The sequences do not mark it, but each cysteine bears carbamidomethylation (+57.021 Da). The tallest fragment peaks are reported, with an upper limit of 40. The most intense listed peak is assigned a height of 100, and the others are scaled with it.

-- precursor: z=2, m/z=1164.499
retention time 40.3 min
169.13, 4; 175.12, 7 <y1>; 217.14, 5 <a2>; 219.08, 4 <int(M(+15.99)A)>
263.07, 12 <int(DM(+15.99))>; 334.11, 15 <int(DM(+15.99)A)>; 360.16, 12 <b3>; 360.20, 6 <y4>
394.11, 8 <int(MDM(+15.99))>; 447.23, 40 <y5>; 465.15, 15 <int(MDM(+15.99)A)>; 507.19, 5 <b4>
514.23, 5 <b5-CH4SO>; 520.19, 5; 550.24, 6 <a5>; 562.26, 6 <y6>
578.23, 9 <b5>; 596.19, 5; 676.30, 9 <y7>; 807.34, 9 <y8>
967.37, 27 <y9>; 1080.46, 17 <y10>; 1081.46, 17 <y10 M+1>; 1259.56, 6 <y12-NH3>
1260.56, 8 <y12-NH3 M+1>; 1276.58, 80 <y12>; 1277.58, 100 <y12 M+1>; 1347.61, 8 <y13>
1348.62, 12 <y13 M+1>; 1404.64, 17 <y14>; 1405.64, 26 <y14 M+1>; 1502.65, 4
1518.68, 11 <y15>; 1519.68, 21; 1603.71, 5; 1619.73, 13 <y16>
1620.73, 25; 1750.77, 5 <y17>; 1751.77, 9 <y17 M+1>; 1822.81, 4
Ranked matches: {"IMDM(+15.99)AMTNGAPVICMNDSGGAR": 0.95}
Monoisotopic mass: 2326.9837 Da
Backbone bonds with an ion: 16 of 21
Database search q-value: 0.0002
Observed mass: 2326.983 Da
Order not shown by the fragments: I1-D3, P11-V12, G19-A21

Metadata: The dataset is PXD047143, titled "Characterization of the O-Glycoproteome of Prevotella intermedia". Sample from Prevotella intermedia ATCC 25611 = DSM 20706. Sample details: strain: ATCC 25611. Protease used: trypsin. Spectra from Orbitrap Fusion Lumos, fragmentation method HCD.